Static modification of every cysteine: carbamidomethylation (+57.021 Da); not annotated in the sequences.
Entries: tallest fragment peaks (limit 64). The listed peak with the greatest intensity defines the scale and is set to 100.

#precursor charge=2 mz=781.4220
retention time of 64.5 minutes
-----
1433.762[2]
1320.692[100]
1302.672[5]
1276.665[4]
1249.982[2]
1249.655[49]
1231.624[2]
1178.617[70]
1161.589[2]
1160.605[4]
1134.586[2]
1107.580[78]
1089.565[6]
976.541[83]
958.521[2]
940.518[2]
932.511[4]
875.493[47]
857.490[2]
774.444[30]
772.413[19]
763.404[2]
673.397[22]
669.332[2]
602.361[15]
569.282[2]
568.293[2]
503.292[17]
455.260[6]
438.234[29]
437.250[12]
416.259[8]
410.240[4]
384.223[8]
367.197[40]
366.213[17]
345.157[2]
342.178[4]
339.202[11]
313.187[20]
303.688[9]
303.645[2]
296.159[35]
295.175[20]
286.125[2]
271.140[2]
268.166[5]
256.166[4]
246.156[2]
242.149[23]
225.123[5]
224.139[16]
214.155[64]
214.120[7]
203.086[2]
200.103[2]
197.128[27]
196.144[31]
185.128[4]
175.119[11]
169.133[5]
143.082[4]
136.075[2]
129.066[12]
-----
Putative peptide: QIAAAMTTTAVSGLAR
Conf.: 99%
Formula: C65H116N20O22S
Calculated monoisotopic mass: 1560.8294 Da
Precursor error: +0.0 ppm
Intensity explained: 86%
Cleavages seen: 13 of 15
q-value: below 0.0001
Taxon: Streptococcus mutans
Order not shown by the fragments: Q1-I2, G13-L14
Matched peaks: {"y1 +R": 175.119, "y2 +A": 246.156, "y4 +GL": 416.259, "y5 +S": 503.292, "y6 +V": 602.361, "y7 +A": 673.397, "y8 +T": 774.444, "y9 +T": 875.493, "y10 +T": 976.541, "y11 +M": 1107.580, "y12 +A": 1178.617, "y13 +A": 1249.655, "y14 +A": 1320.692, "b2 +QI": 242.149, "b3 +A": 313.187, "b4 +A": 384.223, "b5 +A": 455.260, "y9-H2O": 857.490, "y10-H2O": 958.521, "y11-H2O": 1089.565, "y12-H2O": 1160.605, "y12-NH3": 1161.589, "y14-H2O": 1302.672, "b2-H2O": 224.139, "b2-NH3": 225.123, "b3-H2O": 295.175, "b3-NH3": 296.159, "b4-H2O": 366.213, "b4-NH3": 367.197, "b5-H2O": 437.250, "b5-NH3": 438.234, "b6-H2O": 568.293, "b7-H2O": 669.332, "a2": 214.155, "prec-H2O 2+": 772.413, "int AA": 143.082, "int IA": 185.128, "int AM": 203.086, "int IAA": 256.166, "int AAAM": 345.157}

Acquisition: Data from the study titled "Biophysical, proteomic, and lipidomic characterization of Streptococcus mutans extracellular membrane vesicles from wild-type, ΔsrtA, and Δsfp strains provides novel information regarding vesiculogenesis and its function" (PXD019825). The biological material was derived from Streptococcus mutans serotype C. Experimental condition: material: cytoplasmic membrane; medium: Terleckyj defined medium; genotype: wild type. The peptides result from digestion with trypsin. Note that the instrument was Q Exactive HF.